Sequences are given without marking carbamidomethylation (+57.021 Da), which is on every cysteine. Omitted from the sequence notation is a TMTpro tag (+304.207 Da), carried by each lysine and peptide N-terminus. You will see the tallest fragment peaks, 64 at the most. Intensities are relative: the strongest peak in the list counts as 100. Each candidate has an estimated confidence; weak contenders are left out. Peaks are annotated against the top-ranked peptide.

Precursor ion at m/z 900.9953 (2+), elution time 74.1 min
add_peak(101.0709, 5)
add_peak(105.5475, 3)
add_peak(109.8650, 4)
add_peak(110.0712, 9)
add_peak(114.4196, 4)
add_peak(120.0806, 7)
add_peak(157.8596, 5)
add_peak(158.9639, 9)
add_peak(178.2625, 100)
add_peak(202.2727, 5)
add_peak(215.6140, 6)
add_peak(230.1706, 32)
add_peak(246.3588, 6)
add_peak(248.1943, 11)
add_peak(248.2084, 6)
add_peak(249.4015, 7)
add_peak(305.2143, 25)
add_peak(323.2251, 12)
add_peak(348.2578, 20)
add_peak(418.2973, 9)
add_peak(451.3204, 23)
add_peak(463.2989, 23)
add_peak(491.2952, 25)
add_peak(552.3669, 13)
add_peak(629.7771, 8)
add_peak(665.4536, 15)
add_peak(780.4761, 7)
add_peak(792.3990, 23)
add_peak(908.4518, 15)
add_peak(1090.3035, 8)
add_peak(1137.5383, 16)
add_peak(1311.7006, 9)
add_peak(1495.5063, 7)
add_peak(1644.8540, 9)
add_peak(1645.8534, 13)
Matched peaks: cleaved tag = 305.2143, b1 = 491.2952, a1 = 463.2989, y1 = 451.3204, b3 = 792.3990, y3 = 665.4536, y2 = 552.3669, y4 = 780.4761, Imm-Q = 101.0709
Proposed peptide: WWDQTDLTK [confident]
Monoisotopic mass: 1799.9703 Da
Matched intensity: 32%
Species: Mus musculus
Precursor neutral mass: 1799.976 Da

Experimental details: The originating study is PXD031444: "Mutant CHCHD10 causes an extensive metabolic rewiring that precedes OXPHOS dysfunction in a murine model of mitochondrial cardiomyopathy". organism=Mus musculus. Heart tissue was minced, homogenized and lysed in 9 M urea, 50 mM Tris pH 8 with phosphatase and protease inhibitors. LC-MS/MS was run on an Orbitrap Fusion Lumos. Sample details: material: heart. The protein sample was treated with trypsin for digestion. Instrument = Orbitrap Fusion Lumos; fragmentation = HCD.